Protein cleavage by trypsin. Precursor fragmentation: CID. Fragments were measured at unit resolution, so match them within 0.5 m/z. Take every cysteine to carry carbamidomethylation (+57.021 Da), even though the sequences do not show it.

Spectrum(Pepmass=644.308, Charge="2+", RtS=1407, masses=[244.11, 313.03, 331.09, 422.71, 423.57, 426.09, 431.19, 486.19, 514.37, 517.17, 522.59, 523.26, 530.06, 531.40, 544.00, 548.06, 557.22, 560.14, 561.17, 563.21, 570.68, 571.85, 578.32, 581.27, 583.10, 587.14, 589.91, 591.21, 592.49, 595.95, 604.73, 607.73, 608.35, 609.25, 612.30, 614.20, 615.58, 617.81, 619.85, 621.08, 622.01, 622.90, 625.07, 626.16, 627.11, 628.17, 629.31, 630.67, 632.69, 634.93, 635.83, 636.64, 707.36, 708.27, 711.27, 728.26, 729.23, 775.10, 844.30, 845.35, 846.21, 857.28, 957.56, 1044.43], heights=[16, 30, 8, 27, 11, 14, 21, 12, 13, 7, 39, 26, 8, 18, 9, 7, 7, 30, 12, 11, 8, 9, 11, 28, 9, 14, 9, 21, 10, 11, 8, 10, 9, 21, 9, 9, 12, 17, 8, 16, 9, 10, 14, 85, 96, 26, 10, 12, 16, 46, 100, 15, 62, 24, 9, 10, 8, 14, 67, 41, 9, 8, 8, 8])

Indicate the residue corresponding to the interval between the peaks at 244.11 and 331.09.
It works out to 86.98, which fits serine (S) (residue mass 87.03).

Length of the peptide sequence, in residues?
Number of residues: 10.

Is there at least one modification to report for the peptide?
No modification to report.

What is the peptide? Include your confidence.
NESIHFEQQR (99%)

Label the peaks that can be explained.
y3 +QQR (431.19) | y4 +E (560.14) | y5 +F (707.36) | y6 +H (844.30) | y6++ (422.71) | y7 +I (957.56) | y8 +S (1044.43) | y8++ (522.59) | b2 +NE (244.11) | b3 +S (331.09) | b5 +IH (581.27) | b6 +F (728.26) | b7 +E (857.28) | b9++ +QQ (557.22) | b3-H2O (313.03) | b4-H2O (426.09) | b5-H2O (563.21) | b6-NH3 (711.27) | prec-H2O++ (634.93) | y4 M+1 (561.17) | y5 M+1 (708.27) | y6 M+1 (845.35)

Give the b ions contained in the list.
b2, b3, b5, b6, b7 and b9.

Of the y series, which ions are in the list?
y3, y4, y5, y6, y7 and y8.

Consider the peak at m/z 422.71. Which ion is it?
The annotation at m/z 422.71 is y6++, which stands for the last 6 residues (HFEQQR), charge 2+.

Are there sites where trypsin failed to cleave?
It has none.